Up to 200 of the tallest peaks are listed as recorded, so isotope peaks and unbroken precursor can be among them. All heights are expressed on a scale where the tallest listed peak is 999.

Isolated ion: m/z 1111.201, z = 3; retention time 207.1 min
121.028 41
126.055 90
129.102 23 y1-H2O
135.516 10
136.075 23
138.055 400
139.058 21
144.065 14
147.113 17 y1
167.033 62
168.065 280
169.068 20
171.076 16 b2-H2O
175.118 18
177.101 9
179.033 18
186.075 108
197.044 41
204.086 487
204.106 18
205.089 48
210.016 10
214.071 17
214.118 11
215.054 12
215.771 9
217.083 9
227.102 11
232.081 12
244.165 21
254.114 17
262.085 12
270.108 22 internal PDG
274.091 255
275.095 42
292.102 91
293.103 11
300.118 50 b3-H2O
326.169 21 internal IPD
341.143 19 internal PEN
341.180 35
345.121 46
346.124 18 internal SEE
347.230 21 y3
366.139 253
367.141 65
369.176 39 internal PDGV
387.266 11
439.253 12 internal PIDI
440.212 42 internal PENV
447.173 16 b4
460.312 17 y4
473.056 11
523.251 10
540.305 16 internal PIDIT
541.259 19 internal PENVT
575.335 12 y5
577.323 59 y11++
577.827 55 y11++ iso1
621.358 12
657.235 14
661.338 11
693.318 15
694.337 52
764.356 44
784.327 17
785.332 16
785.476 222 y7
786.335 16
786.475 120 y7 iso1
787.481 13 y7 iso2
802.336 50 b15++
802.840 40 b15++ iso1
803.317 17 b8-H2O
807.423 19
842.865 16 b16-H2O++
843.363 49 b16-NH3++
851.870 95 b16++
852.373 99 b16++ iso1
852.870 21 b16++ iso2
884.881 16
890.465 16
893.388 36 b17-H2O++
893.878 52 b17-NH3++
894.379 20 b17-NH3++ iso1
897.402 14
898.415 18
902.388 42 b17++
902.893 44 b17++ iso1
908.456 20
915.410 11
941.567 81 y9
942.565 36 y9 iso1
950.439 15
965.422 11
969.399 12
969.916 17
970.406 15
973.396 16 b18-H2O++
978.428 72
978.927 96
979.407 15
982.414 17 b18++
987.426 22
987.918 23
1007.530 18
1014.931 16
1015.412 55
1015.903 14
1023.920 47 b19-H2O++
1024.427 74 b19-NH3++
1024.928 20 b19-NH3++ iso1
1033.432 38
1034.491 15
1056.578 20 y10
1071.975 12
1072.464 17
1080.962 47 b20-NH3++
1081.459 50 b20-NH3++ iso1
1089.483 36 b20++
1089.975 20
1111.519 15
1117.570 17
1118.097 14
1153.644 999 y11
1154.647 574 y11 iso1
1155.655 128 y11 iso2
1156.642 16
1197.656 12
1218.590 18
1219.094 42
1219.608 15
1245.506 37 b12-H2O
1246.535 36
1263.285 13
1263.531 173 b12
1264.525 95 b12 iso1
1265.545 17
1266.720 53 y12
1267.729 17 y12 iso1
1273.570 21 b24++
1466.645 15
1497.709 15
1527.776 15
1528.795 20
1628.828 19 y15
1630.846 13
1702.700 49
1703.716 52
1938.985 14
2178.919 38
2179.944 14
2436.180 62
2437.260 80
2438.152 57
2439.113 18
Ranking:
1. TSEEGTSEENKAPENVTC[Carbamidomethyl]TIPDGVPIDITVK via the M+1 peak, probability 0.90
Calculated mass: 3329.5821 Da
Intensity explained: 49%
Measured neutral mass: 3330.581 Da (M+1 peak)

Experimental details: The sample was sourced from Homo sapiens. The protease used was trypsin. The fragments were produced by HCD.